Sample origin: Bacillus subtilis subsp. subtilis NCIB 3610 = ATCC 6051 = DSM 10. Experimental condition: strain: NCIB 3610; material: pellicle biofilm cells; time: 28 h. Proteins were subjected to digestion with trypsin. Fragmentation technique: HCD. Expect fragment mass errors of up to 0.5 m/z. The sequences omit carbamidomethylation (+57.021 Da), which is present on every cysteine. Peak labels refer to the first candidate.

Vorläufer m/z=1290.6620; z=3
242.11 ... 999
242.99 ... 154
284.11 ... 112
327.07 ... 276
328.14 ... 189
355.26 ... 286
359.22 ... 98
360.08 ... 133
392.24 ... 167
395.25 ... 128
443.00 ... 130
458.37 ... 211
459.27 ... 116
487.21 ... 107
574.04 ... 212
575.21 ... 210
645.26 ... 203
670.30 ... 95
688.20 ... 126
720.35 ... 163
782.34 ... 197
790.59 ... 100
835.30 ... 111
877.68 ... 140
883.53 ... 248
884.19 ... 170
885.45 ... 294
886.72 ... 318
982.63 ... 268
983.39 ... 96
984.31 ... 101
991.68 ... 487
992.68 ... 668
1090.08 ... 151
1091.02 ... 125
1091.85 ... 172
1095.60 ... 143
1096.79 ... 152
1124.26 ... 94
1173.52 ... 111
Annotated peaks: 359.22 -> y3; 645.26 -> y6; 782.34 -> y7; 883.53 -> y8; 1095.60 -> y10; 885.45 -> y17^2; 991.68 -> y19^2; 242.11 -> b3; 355.26 -> b4; 688.20 -> b7; 835.30 -> b8; 790.59 -> b15^2; 1173.52 -> b23^2; 886.72 -> b17-H2O^2; 670.30 -> b7-H2O or y12^2; 982.63 -> y9 or y19-H2O^2
Sequence: AAVIMDSFLSTATDRLPVPDTGSSVQDIVTHATNLAR, probable
Modified residues: none | Elemental formula: C166H273N47O57S | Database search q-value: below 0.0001